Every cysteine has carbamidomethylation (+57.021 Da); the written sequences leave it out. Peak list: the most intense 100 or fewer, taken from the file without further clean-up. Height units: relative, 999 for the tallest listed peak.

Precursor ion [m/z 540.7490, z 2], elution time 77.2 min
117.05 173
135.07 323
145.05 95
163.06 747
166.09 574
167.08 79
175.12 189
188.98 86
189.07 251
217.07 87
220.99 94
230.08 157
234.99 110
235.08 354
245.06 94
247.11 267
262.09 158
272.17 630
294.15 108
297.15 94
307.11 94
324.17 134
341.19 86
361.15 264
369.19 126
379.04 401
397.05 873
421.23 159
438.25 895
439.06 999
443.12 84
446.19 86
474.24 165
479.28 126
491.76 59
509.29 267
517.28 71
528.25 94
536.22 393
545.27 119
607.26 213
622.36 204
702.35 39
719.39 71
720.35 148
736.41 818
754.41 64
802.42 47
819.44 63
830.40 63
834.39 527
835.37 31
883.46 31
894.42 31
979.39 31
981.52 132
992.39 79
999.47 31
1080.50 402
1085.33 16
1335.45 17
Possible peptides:
  VM(+15.99)NLAPS(+79.97)PR (prob. 99%)
Mods: oxidation on M2 and phosphorylation on S7; Calculated monoisotopic mass: 1079.4835 Da; Explained intensity: 45%; Backbone bonds with an ion: 6 of 8; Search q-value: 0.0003; Order not shown by the fragments: V1-M2, P6-S7
Peak identities:
y1 175.12
y2 272.17
y4 536.22
y5 607.26
y6 720.35
y7 834.39
b2 247.11
b3 361.15
b4 474.24
b5 545.27
y3-H3PO4 341.19
y4-H3PO4 438.25
y5-H3PO4 509.29
y6-H3PO4 622.36
y7-H3PO4 736.41
y8-H3PO4 883.46
b3-CH4SO 297.15
b5-NH3 528.25
a5 517.28
prec-H3PO4++ 491.76
prec 1080.50

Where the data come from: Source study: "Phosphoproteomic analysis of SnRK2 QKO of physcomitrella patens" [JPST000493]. Recorded for this sample: organism: Physcomitrella patens. The proteins had been digested by trypsin. Note that the instrument was TripleTOF 5600.